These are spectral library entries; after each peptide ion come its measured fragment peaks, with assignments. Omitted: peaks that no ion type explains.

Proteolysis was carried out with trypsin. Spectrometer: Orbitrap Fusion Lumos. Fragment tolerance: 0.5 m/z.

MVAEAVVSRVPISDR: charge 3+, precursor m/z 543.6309
203.18, int 10 = a2 | 231.15, int 4 = b2 | 515.02, int 4 = y9++
564.56, int 6 = y10++ | 587.37, int 3 = y5 | 600.06, int 15 = y11++
664.54, int 16 = y12++ | 700.15, int 100 = y13++ or b7 | 749.65, int 21 = y14++
P(correct): 99%

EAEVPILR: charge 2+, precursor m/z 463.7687
173.07, int 4 = a2 | 175.10, int 7 = y1 | 183.09, int 10 = b2-H2O
201.18, int 6 = b2 | 249.80, int 15 = y4++ | 288.22, int 4 = y2
302.14, int 5 = a3 | 312.15, int 11 = b3-H2O | 330.10, int 7 = b3
383.31, int 6 = y3-H2O | 454.86, int 7 = precursor-H2O++ | 481.30, int 4 = y4-NH3
498.35, int 100 = y4 | 597.43, int 12 = y5 | 726.52, int 19 = y6
797.51, int 4 = y7
P(correct): 99%

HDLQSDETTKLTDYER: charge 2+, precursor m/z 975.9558
175.17, int 8 = y1 | 253.09, int 38 = b2 | 348.26, int 22 = b3-H2O
366.23, int 16 = b3 | 467.26, int 39 = y3 | 494.25, int 25 = b4
582.22, int 12 = y4 | 683.35, int 21 = y5 | 696.36, int 22 = b6
729.76, int 7 = y12++ | 796.42, int 28 = y6 | 825.49, int 11 = b7
850.17, int 29 = y14++ | 898.59, int 9 = y15-H2O++ | 907.64, int 27 = y15++
924.49, int 17 = y7 | 926.53, int 9 = b8 | 967.25, int 63 = precursor-H2O++
1025.60, int 22 = y8 | 1126.68, int 29 = y9 | 1155.63, int 12 = b10
1237.70, int 11 = y10-H2O | 1250.75, int 9 = b11-H2O | 1255.67, int 51 = y10
1351.71, int 7 = b12-H2O | 1370.71, int 37 = y11 | 1439.79, int 14 = y12-H2O
1457.76, int 100 = y12 | 1484.79, int 17 = b13 | 1567.80, int 29 = y13-H2O
1585.80, int 51 = y13 | 1680.93, int 7 = y14-H2O | 1698.90, int 79 = y14
1813.97, int 31 = y15
P(correct): 99%

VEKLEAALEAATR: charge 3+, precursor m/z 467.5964
175.10, int 7 = y1 | 201.19, int 7 = a2 | 276.19, int 10 = y2
347.25, int 24 = y3 | 357.33, int 9 = b3 or y7-H2O++ | 371.31, int 11 = b7++
418.30, int 75 = y4 | 529.31, int 18 = y5-H2O | 547.35, int 100 = y5
571.43, int 7 = a5 | 599.41, int 11 = b5 | 651.53, int 8 = y12++
660.43, int 29 = y6 | 670.40, int 23 = b6 | 723.39, int 7 = b7-H2O
731.40, int 8 = y7 | 741.43, int 63 = b7 | 802.44, int 7 = y8
854.51, int 13 = b8 | 931.53, int 7 = y9
P(correct): 99%

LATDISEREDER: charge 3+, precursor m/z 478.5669
175.16, int 3 = y1 | 185.19, int 7 = b2 | 304.20, int 29 = y2
443.67, int 3 = b8++ | 460.83, int 10 = y7++ | 472.70, int 7 = precursor-H2O+++
517.52, int 26 = y8++ | 575.00, int 16 = y9++ | 625.52, int 100 = y10++
630.64, int 5 = b11++ | 652.02, int 19 = y11-H2O++ | 661.01, int 73 = y11++
730.39, int 5 = b7
P(correct): 99%